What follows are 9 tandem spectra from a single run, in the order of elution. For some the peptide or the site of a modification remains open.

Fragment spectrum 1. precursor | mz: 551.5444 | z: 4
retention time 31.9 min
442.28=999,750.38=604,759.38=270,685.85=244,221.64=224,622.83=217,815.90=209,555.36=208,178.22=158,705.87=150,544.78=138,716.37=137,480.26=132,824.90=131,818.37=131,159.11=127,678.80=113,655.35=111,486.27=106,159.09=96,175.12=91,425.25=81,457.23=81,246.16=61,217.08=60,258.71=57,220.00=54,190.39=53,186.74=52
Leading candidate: RIVASTHGHEVGWSMLPVAR (prob. 90%)
Molecular formula: C97H155N31O26S
Mass error: +0.2 ppm
Share of listed intensity explained: 68%
Order not shown by the fragments: R1-H9, V11-G12, W13-S14, P17-V18
Identified fragments: [(175.12, "y1"), (246.16, "y2"), (442.28, "y4"), (221.64, "y4^2+"), (555.36, "y5"), (480.26, "b9^2+"), (544.78, "b10^2+"), (622.83, "b12^2+"), (759.38, "b14^2+"), (824.90, "b15^2+"), (425.25, "y4-17"), (750.38, "b14-18^2+"), (815.90, "b15-18^2+"), (159.09, "immonium W")]

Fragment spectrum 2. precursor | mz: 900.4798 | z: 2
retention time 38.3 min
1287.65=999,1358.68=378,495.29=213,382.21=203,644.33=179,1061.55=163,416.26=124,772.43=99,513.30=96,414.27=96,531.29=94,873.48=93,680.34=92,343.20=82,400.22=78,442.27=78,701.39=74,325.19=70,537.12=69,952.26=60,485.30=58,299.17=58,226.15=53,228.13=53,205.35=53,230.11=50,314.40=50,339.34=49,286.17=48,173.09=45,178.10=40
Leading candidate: LTAGVAPESTTAAVDQLR (prob. 99%)
Molecular formula: C76H130N22O28
Mass error: +1.4 ppm
Share of listed intensity explained: 81%
Order not shown by the fragments: L1-A3, P7-E8, S9-T10, A13-V14, Q16-R18
Identified fragments: [(416.26, "y3"), (531.29, "y4"), (701.39, "y6"), (772.43, "y7"), (873.48, "y8"), (1061.55, "y10"), (1287.65, "y12"), (644.33, "y12^2+"), (1358.68, "y13"), (286.17, "b3"), (343.20, "b4"), (442.27, "b5"), (513.30, "b6"), (325.19, "b4-18"), (495.29, "b6-18"), (414.27, "a5"), (485.30, "a6"), (173.09, "int TA"), (228.13, "int AGV"), (230.11, "int TAG"), (299.17, "int AGVA")]

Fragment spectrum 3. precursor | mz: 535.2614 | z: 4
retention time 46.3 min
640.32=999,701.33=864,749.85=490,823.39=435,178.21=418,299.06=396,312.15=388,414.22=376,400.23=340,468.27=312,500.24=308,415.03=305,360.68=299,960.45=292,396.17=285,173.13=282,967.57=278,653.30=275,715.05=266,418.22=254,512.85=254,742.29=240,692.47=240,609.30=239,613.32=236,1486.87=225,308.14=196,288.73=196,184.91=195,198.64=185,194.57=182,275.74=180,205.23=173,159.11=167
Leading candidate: WRAPEPPASWHDVFDATR (prob. 90%)
Molecular formula: C98H136N28O27
Mass error: +1.6 ppm
Share of listed intensity explained: 44%
Order not shown by the fragments: W1-A3, P4-E5, P7-W10, D12-V13, F14-R18
Identified fragments: [(609.30, "y5"), (823.39, "y7"), (960.45, "y8"), (701.33, "y12^2+"), (749.85, "y13^2+"), (500.24, "y13^3+"), (414.22, "b3"), (640.32, "b5"), (312.15, "b5-17^2+"), (360.68, "b6-17^2+")]

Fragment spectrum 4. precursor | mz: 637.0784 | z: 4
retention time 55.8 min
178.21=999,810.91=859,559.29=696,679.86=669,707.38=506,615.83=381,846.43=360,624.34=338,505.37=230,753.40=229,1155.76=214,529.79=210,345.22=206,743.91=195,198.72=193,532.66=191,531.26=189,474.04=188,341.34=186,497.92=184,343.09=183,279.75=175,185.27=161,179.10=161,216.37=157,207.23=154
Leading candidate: RVVDRFGTGELQFDAFNTFGIR (prob. 90%)
Molecular formula: C115H173N33O33
Mass error: -1.1 ppm
Share of listed intensity explained: 48%
Order not shown by the fragments: R1-E10, N17-F19, G20-R22
Identified fragments: [(345.22, "y3"), (707.38, "y6"), (559.29, "b10^2+"), (615.83, "b11^2+"), (679.86, "b12^2+"), (753.40, "b13^2+"), (810.91, "b14^2+"), (846.43, "b15^2+")]

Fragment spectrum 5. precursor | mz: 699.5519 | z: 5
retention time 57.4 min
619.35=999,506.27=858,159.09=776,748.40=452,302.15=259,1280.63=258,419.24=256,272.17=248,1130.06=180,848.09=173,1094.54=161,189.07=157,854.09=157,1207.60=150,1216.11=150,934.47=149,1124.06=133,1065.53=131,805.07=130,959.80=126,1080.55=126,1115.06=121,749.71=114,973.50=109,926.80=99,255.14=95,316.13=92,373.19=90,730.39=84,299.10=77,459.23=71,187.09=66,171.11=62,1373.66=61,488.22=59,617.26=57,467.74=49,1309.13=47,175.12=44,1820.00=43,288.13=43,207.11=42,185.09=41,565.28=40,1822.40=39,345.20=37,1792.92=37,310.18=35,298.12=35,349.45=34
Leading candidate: MGLADEVATYHRVNRVTVFSPSEWELSFPR (prob. 99%)
Molecular formula: C157H237N43O46S
Mass error: -0.5 ppm
Share of listed intensity explained: 82%
Order not shown by the fragments: M1-G2, A8-F19, P21-S22
Identified fragments: [(175.12, "y1"), (272.17, "y2"), (419.24, "y3"), (506.27, "y4"), (619.35, "y5"), (310.18, "y5^2+"), (748.40, "y6"), (934.47, "y7"), (467.74, "y7^2+"), (926.80, "y23^3+"), (189.07, "b2"), (302.15, "b3"), (373.19, "b4"), (488.22, "b5"), (617.26, "b6"), (1080.55, "b19^2+"), (1124.06, "b20^2+"), (749.71, "b20^3+"), (1216.11, "b22^2+"), (1280.63, "b23^2+"), (854.09, "b23^3+"), (1373.66, "b24^2+"), (255.14, "y2-17"), (730.39, "y6-18"), (459.23, "y7-17^2+"), (1115.06, "b20-18^2+"), (1207.60, "b22-17^2+"), (345.20, "a4"), (171.11, "int GL"), (185.09, "int SP"), (288.13, "int EW-28"), (298.12, "int EW-18"), (316.13, "int EW"), (159.09, "immonium W")]

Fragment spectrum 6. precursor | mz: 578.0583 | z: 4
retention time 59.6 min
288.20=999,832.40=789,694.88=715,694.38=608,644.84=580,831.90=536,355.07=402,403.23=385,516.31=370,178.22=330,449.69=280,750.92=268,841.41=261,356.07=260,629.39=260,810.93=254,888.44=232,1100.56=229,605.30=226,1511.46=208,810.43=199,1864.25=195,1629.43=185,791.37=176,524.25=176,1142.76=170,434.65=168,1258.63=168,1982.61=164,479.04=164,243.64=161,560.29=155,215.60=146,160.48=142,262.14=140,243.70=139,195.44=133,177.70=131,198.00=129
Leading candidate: EGVHTVGELVARTESDLLDIR (prob. 90%)
Molecular formula: C98H165N29O35
Mass error: +0.8 ppm
Share of listed intensity explained: 56%
Order not shown by the fragments: E1-T5, V6-E8, A11-D16, I20-R21
Identified fragments: [(288.20, "y2"), (403.23, "y3"), (516.31, "y4"), (629.39, "y5"), (644.84, "y11^2+"), (694.38, "y12^2+"), (750.92, "y13^2+"), (524.25, "b5"), (605.30, "b6-18"), (791.37, "b8-18"), (831.90, "b16-18^2+"), (832.40, "b16-17^2+"), (888.44, "b17-18^2+"), (694.88, "y12^2+ iso1")]

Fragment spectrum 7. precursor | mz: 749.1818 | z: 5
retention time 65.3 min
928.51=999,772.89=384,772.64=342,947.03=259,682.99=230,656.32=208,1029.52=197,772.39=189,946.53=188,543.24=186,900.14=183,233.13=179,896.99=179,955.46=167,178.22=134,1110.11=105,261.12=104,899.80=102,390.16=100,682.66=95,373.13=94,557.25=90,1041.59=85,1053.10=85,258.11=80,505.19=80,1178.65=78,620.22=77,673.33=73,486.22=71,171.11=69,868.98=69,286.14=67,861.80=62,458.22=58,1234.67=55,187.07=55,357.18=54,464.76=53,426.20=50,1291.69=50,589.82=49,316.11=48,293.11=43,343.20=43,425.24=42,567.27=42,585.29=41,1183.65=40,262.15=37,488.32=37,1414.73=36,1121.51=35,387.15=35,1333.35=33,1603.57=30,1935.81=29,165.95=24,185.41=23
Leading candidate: VADAEGIPYEDDTFDLVVGHAVLHHIPDVELSLR (prob. 90%)
Molecular formula: C168H257N43O54
Mass error: +1.1 ppm
Share of listed intensity explained: 64%
Order not shown by the fragments: V1-A2, P8-E10, D12-T13, D15-V17, G19-H24, P27-E30, L31-R34
Identified fragments: [(488.32, "y4"), (928.51, "y8"), (464.76, "y8^2+"), (1041.59, "y9"), (1178.65, "y10"), (589.82, "y10^2+"), (896.99, "y16^2+"), (946.53, "y17^2+"), (1110.11, "y20^2+"), (1183.65, "y21^2+"), (1291.69, "y23^2+"), (899.80, "y24^3+"), (1029.52, "y27^3+"), (171.11, "b2"), (286.14, "b3"), (357.18, "b4"), (486.22, "b5"), (543.24, "b6"), (656.32, "b7"), (458.22, "a5"), (187.07, "int AD"), (233.13, "int PY-28"), (258.11, "int ADA"), (261.12, "int PY"), (293.11, "int YE"), (316.11, "int DAE"), (373.13, "int DAEG"), (387.15, "int ADAE"), (390.16, "int PYE"), (425.24, "int IPDV"), (505.19, "int PYED"), (620.22, "int PYEDD"), (900.14, "y24^3+ iso1"), (947.03, "y17^2+ iso1")]

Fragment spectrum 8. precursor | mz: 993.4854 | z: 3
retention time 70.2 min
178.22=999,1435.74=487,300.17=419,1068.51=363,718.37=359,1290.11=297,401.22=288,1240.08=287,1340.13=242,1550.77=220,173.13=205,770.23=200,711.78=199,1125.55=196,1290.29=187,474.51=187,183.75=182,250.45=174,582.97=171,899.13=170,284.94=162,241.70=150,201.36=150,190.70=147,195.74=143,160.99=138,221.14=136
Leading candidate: LWTVDDLGGWDAVDPSLFDKDNGTITK (prob. 60%)
Identified fragments: [(1435.74, "y13"), (718.37, "y13^2+"), (1550.77, "y14"), (1068.51, "y20^2+"), (1240.08, "y23^2+"), (1340.13, "y25^2+"), (300.17, "b2"), (401.22, "b3")]

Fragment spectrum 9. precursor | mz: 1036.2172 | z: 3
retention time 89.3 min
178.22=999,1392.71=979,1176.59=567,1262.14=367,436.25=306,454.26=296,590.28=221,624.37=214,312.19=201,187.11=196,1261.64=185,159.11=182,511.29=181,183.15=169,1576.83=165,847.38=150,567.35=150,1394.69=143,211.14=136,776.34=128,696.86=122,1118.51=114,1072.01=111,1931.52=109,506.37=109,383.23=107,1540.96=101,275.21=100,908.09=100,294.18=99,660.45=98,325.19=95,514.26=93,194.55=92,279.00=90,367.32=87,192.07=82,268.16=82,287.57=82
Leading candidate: SVLTALGLPITYDADALPQLLEYMAGDKK (prob. 60%)
Identified fragments: [(275.21, "y2"), (1392.71, "y12"), (696.86, "y12^2+"), (1576.83, "y14"), (1176.59, "y21^2+"), (1261.64, "y23^2+"), (187.11, "b2"), (383.23, "b4-18"), (454.26, "b5-18"), (567.35, "b6-18"), (624.37, "b7-18"), (159.11, "a2"), (183.15, "int LP-28"), (211.14, "int LP"), (268.16, "int GLP"), (294.18, "int PIT-18"), (312.19, "int PIT"), (590.28, "int PITYD"), (1262.14, "y23^2+ iso1")]

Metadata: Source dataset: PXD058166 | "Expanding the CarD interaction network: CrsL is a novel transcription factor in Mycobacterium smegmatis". Derived from Mycolicibacterium smegmatis. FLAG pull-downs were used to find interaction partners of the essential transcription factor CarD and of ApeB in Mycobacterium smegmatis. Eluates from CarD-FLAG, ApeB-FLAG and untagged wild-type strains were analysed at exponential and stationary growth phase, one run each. Experimental condition: material: cells; genotype: ApeB-FLAG; treatment: anhydrotetracycline induction; dose: 10 ng/mL anhydrotetracycline; time: stationary phase (24 h); medium: Middlebrook 7H9 with 0.2% glycerol and 0.05% Tween 80; extract: anti-FLAG immunoprecipitation eluate. Digestion enzyme: trypsin. Fragmentation by HCD; spectra measured on Orbitrap Fusion Lumos.